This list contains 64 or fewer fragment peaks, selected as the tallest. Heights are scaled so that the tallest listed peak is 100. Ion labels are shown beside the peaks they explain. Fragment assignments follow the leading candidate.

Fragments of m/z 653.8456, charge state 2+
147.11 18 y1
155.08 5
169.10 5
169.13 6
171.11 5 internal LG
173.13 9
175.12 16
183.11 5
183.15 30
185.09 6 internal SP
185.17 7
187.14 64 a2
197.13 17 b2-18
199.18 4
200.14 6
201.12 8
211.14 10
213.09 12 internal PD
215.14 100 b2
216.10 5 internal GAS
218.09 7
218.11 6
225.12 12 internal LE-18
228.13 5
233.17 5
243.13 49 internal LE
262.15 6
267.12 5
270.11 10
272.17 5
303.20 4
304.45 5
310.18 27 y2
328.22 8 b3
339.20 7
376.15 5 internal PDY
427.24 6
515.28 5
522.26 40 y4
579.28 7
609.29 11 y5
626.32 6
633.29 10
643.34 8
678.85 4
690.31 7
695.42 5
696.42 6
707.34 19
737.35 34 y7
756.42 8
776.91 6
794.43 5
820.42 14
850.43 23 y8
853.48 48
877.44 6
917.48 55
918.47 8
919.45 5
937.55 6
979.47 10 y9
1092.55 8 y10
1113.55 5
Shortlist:
1) TLLELGASPDYK - 99%
Molecular formula: C59H95N13O20
Calculated monoisotopic mass: 1305.6816 Da
Mass error: -3.8 ppm
Matched intensity: 52%
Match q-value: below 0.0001
Source protein: SH3 and multiple ankyrin repeat domains protein 2 (SHANK2, Q9UPX8)
Protein positions: 249-260
Organism: Homo sapiens
Order not shown by the fragments: T1-L2, G6-A7, P9-D10

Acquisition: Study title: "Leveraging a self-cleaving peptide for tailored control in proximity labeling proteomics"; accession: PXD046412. Material from Homo sapiens was analysed. The sample: material: cells; extract: streptavidin pull-down of biotinylated proteins. Protein cleavage by trypsin. Mass spectrometer used: Q Exactive HF. Fragment m/z values are singly charged equivalents where a charge could be assigned, and as recorded otherwise.